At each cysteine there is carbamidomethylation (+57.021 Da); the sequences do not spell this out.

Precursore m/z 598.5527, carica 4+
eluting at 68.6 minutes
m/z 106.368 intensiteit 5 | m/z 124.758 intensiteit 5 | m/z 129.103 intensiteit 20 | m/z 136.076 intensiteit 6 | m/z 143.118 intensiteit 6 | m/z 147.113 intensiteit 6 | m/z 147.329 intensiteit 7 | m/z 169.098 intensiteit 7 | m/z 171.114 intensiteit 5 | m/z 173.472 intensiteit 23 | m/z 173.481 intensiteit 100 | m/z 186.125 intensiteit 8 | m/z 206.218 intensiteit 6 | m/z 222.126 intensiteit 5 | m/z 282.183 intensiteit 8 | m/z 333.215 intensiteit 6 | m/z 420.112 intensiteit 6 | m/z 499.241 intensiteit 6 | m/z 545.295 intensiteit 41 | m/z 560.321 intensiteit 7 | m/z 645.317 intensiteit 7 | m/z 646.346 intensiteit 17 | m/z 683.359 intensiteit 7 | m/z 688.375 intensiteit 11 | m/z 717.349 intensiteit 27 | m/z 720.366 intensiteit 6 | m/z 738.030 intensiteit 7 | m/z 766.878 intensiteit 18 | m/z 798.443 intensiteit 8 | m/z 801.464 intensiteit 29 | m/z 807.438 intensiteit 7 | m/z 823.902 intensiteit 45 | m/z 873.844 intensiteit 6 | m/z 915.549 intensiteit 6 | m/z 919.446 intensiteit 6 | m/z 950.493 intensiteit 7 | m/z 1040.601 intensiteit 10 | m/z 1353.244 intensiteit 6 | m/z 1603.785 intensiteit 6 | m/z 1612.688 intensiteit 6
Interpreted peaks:
147.113	y1
333.215	y3
545.295	y5
646.346	y6
798.443	y15++
683.359	y19+++
717.349	b14++
766.878	b15++
823.902	b16++
129.103	y1-H2O
Assignment: GSAQDAHEAVRPVDVNVTPDSVK
Est. probability: 0.90
Competing matches: n/a
Chemical formula: C100H163N31O37
Mass error: -0.4 ppm
From protein: DNA topoisomerase 1 (topA, Q725N5)
Location: 350-372
Species: Nitratidesulfovibrio vulgaris
Precursor neutral mass: 2390.182 Da
Stretches of unproven order: G1-Q4, D5-E8, A9-D14, P19-D20, S21-V22

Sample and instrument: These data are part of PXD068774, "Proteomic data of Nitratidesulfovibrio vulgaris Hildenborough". Sampled organism(s): Nitratidesulfovibrio vulgaris str. Hildenborough. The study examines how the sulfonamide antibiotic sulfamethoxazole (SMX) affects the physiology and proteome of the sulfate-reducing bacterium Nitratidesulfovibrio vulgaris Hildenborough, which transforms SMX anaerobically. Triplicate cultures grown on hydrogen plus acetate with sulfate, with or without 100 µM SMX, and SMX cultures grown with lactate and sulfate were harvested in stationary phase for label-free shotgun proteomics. The protease used was trypsin. The peptide ions were fragmented by HCD; the mass spectrometer was Orbitrap Fusion.